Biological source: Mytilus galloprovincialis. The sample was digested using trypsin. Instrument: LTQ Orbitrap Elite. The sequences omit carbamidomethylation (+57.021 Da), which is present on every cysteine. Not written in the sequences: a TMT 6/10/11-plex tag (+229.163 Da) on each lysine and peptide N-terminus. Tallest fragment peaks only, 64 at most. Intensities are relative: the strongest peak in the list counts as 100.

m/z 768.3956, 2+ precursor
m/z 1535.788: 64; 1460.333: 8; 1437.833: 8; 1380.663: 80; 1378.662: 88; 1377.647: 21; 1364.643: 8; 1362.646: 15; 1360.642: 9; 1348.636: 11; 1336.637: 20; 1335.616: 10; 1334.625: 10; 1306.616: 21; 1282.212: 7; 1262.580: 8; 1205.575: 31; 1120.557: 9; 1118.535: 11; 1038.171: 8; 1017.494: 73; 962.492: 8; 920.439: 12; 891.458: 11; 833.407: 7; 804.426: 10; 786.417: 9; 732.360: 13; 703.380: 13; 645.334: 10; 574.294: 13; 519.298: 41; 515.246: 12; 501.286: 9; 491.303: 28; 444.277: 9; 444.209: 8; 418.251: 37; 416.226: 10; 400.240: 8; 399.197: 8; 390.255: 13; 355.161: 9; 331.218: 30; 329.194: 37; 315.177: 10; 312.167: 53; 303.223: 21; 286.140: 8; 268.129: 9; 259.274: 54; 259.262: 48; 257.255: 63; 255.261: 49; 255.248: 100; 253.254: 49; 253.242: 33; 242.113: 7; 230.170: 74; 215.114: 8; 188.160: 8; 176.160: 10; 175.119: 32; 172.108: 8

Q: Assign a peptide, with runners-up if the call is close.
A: TSTPSTSAASSPGR
Estimated confidence: near certain, 99%

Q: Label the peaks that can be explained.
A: 230.170 -> tag ion; 1017.494 -> y11; 1535.788 -> precursor; 312.167 -> y3-NH3; 519.298 -> b3; 418.251 -> b2; 329.194 -> y3; 175.119 -> y1; 1205.575 -> y13; 331.218 -> b1; 491.303 -> a3; 303.223 -> a1; 390.255 -> a2; 703.380 -> b5; 732.360 -> y8; 574.294 -> y6; 515.246 -> int PSTSAA; 920.439 -> y10; 891.458 -> b7; 1118.535 -> y12; 804.426 -> b6; 645.334 -> y7; 416.226 -> y4; 786.417 -> b6-H2O; 268.129 -> int STP-H2O; 501.286 -> b3-H2O; 1120.557 -> b10; 286.140 -> int STP; 962.492 -> b8; 399.197 -> y4-NH3; 215.114 -> y2-NH3; 444.209 -> int PSTSA; 400.240 -> b2-H2O; 833.407 -> y9; 242.113 -> int SPG

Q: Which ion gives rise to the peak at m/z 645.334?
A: The signal at m/z 645.334 corresponds to y7, namely the last 7 residues (AASSPGR), charge 1+.

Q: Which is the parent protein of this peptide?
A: Lamin B (MGAL_10B030651, A0A8B6EC67), residues 22 to 35.